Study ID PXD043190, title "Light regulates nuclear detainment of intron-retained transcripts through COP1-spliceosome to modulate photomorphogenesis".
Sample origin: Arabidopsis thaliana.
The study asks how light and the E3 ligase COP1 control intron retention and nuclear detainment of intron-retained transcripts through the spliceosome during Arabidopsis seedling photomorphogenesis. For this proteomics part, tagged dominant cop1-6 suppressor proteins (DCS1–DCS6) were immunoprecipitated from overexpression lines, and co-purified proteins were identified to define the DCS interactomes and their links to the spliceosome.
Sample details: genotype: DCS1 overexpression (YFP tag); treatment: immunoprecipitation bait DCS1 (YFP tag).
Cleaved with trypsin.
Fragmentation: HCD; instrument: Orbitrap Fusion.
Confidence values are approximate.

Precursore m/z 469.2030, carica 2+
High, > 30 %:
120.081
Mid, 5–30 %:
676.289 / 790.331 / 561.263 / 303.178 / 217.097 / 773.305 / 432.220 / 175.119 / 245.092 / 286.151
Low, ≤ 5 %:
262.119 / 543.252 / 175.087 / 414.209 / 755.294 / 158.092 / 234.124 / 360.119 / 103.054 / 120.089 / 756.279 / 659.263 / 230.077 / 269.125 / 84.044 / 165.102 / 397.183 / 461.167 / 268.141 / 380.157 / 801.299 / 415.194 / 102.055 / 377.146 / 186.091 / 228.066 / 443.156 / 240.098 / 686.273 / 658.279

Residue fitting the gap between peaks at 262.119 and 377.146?
Delta = 115.027; match: aspartate (D) (residue mass 115.027).

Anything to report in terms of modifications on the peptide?
Modifications to report: none.

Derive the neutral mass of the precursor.
936.391 Da, which is the difference m/z − 1.00728 multiplied by 2.

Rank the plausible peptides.
1. FNDEEQR	0.99

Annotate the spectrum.
imm. F at 120.08 | y5 at 676.29 | y6 at 790.33 | y4 at 561.26 | y2 at 303.18 | y6-NH3 at 773.31 | y3 at 432.22 | y1 at 175.12 | b2-NH3 at 245.09 | y2-NH3 at 286.15 | b2 at 262.12 | y4-H2O at 543.25 | y3-H2O at 414.21 | y1-NH3 at 158.09 | a2 at 234.12 | b3-NH3 at 360.12 | y5-NH3 at 659.26 | internal ND at 230.08 | imm. E-H2O at 84.04 | y3-NH3 at 415.19 | imm. E at 102.06 | b3 at 377.15 | y5-H2O at 658.28

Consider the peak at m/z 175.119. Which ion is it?
That's y1 at m/z 175.119, in other words the last residue (R), charge 1+.